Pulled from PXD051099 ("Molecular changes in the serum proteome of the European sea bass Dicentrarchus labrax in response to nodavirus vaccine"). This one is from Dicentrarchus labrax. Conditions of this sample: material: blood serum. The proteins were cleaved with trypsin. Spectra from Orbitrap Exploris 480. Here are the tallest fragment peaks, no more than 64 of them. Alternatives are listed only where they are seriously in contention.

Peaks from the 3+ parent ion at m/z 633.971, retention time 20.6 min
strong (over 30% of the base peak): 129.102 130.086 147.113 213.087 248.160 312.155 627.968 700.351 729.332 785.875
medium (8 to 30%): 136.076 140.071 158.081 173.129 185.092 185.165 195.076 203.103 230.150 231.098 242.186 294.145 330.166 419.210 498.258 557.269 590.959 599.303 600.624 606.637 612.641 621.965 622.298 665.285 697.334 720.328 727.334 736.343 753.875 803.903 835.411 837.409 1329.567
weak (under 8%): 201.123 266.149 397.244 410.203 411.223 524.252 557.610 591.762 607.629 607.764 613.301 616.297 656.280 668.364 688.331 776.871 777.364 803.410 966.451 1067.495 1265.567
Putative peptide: ETVIKDM[Oxidation]TEHTTSYTK
Conf.: 0.99
Monoisotopic mass: 1898.8932 Da; Intensity explained: 77%; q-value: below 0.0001; Source protein: Complement component C9 (A0A8C4F532); Protein positions: 327-342; Taxon: Dicentrarchus labrax; Residues the ladder does not order: D6-M7
Fragment ions:
- y1-H2O, 129.102
- y1-NH3, 130.086
- imm Y, 136.076
- y1, 147.113
- internal TV-CO, 173.129
- internal TV, 201.123
- a2, 203.103
- b2-H2O, 213.087
- y2-H2O, 230.150
- b2, 231.098
- internal IK, 242.186
- y2, 248.160
- b3-H2O, 312.155
- b3, 330.166
- y7-H2O++, 410.203
- y3, 411.223
- y7++, 419.210
- y4, 498.258
- y13+++, 524.252
- y15+++, 590.959
- y5, 599.303
- precursor-CH4SO+++, 612.641
- precursor-H2O+++, 627.968
- y11-H2O++, 656.280
- y11++, 665.285
- b6-H2O, 668.364
- y12-CH4SO++, 697.334
- y6, 700.351
- y12-H2O++, 720.328
- y12++, 729.332
- b13-H2O++, 736.343
- y13-CH4SO++, 753.875
- y13-H2O++, 776.871
- y13-NH3++, 777.364
- y13++, 785.875
- y14-CH4SO++, 803.410
- y14++, 835.411
- y7, 837.409
- y8, 966.451
- y9, 1067.495
- y11-CH4SO, 1265.567
- y11, 1329.567